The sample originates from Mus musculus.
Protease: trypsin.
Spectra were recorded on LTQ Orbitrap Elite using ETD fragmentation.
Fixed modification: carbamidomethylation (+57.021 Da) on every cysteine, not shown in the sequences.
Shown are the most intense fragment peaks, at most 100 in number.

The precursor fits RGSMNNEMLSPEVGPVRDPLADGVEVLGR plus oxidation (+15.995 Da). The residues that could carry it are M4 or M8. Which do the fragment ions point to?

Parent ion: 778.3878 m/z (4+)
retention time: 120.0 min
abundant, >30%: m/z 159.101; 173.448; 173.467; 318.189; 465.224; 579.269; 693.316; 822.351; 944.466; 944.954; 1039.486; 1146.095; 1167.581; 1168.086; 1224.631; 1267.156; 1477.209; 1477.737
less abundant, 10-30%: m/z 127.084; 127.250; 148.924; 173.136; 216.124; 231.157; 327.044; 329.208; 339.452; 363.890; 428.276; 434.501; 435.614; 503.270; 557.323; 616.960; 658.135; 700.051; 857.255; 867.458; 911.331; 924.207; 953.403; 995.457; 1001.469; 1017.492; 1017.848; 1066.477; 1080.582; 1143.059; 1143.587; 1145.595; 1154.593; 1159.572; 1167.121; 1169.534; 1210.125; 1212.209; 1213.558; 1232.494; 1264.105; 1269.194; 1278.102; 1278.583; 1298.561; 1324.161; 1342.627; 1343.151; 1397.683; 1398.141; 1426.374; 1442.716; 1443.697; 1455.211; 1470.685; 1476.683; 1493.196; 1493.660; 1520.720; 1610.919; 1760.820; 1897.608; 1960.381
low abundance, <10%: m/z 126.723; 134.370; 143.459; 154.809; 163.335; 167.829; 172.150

The modification is on M4: RGSM[Oxidation]NNEMLSPEVGPVRDPLADGVEVLGR. The evidence from c4 at 465.224, c5 at 579.269 and c6 at 693.316 fits M4 and not M8.

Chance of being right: 99%
Marked peaks: 159.10 -> z1 | 216.12 -> z2 | 329.21 -> z3 | 428.28 -> z4 | 557.32 -> z5 | 1224.63 -> z12 | 1145.60 -> z22^2 | 1210.13 -> z23^2 | 1267.16 -> z24^2 | 1324.16 -> z25^2 | 1397.68 -> z26^2 | 231.16 -> c2 | 318.19 -> c3 | 465.22 -> c4 | 579.27 -> c5 | 693.32 -> c6 | 822.35 -> c7 | 953.40 -> c8 | 1066.48 -> c9 | 944.47 -> c17^2 | 1278.10 -> c24^2 | 1342.63 -> c25^2 | 1477.21 -> c28^2 | 1146.10 -> z22^2+i